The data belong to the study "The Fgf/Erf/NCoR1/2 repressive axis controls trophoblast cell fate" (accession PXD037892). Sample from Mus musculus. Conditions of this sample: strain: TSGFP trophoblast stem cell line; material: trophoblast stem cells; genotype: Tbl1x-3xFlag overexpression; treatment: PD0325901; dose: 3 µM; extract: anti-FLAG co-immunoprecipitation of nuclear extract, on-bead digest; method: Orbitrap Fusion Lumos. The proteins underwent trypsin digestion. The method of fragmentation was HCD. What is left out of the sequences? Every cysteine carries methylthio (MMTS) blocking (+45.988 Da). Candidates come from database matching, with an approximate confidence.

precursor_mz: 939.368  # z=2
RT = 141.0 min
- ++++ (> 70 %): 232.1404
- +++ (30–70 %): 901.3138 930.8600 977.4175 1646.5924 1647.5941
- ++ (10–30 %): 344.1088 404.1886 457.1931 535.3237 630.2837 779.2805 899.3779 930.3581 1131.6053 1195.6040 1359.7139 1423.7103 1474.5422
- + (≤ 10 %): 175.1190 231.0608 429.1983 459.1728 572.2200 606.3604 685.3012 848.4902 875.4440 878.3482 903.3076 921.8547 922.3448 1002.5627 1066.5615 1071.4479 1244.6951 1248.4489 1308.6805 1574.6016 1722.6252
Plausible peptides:
* GVSGSCNIDVVCPEGDGR with a sodium ion in place of a proton (+21.982 Da); the site is not settled: 40%
* anything else: 60%
Measured neutral mass: 1876.721 Da
Marked peaks:
mz,ion
175.1190,y1
232.1404,y2
404.1886,y4
630.2837,y6
779.2805,y7
878.3482,y8
901.3138,b9
930.3581,precursor-H2O++
930.8600,precursor-NH3++
977.4175,y9
1248.4489,b12
1474.5422,b14
1646.5924,b16
1647.5941,b16 13C